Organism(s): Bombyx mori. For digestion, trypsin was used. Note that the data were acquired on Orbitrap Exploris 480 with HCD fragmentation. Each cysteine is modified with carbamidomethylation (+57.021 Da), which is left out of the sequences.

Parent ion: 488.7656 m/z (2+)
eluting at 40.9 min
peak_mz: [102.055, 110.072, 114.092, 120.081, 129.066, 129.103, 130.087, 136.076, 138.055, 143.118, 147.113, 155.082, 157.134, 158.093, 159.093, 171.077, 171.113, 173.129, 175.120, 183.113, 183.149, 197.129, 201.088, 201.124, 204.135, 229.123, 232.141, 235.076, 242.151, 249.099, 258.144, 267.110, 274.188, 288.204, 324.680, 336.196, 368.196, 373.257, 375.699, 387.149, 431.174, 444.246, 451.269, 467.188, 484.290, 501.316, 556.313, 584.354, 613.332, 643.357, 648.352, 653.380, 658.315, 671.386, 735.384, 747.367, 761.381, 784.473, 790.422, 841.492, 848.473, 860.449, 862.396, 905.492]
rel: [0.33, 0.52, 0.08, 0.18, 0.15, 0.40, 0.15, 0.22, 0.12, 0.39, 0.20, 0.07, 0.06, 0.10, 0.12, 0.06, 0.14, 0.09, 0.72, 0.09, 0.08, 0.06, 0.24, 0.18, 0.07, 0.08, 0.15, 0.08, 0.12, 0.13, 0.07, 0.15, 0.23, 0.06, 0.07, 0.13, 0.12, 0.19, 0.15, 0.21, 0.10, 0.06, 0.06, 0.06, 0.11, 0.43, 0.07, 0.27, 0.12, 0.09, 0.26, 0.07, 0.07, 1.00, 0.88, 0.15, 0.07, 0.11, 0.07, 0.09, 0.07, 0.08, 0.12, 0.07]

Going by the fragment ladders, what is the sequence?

Converting the precursor at m/z 488.7656 (2+) to neutral mass gives 975.517 Da.

The y series is read from the C-terminus and starts from water plus a proton (19.018):
y1 175.120: +156.102 = R
y2 274.188: +99.068 = V
y3 373.257: +99.069 = V
y4 501.316: +128.059 = Q
y5 648.352: +147.036 = M(+15.99)
y6 735.384: +87.032 = S
y7 848.473: +113.089 = L/I
y8 905.492: +57.019 = G
Interval from the last y ion to the full peptide (MH+): 71.03 = A

b series, N-terminal end first, starting from the mass of a proton (1.007):
b? 129.066: +128.059 = tentatively Q, or A + G, order unknown
b? 242.151: +113.085 = L/I

Peptide match AGLSM(+15.99)QVVR; calc. mass 975.517 Da. The mass differences alone cannot distinguish L from I.

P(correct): 0.99
Assigned peaks: y6-CH4SO 671.386, y6 735.384, y1 175.120, y4 501.316, y5-CH4SO 584.354, y5 648.352, y2 274.188, y3 373.257, b2 129.066, y6-CH4SO(2+) 336.196, y6(2+) 368.196, b3 242.151, y4-NH3 484.290, y7-CH4SO 784.473, y1-NH3 158.093, y8-CH4SO 841.492, internal-GLS 258.144, y5(2+) 324.680, y8 905.492, y7 848.473, y8-H2O(2+) 444.246